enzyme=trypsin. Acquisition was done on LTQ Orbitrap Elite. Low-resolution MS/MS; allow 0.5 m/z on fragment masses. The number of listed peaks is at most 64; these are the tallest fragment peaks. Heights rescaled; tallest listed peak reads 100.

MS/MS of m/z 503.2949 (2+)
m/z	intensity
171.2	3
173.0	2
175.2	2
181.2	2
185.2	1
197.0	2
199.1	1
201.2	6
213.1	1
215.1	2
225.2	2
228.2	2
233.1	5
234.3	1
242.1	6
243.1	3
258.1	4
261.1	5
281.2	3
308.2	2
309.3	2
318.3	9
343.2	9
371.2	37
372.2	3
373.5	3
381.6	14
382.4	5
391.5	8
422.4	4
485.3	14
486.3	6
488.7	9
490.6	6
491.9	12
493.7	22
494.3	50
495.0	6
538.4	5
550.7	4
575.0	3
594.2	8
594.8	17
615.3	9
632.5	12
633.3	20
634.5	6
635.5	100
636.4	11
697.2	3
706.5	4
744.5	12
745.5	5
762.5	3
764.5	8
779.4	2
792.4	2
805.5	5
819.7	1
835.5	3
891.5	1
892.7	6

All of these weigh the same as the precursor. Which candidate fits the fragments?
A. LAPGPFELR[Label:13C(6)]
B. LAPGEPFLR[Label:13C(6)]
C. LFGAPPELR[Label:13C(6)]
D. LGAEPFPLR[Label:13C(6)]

D, namely LGAEPFPLR[Label:13C(6)]. Series b and y, matched ions: 3 for A, 4 for B, 8 for C and 13 for D.

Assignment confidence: 0.99
Marked peaks:
635.5  y5
494.3  parent-H2O++
371.2  b4
636.4  y5 isotope
615.3  b6
343.2  a4
318.3  y5++
391.5  y3
764.5  y6
892.7  y8
242.1  b3
538.4  y4
171.2  b2
835.5  y7
372.2  b4 isotope
181.2  y1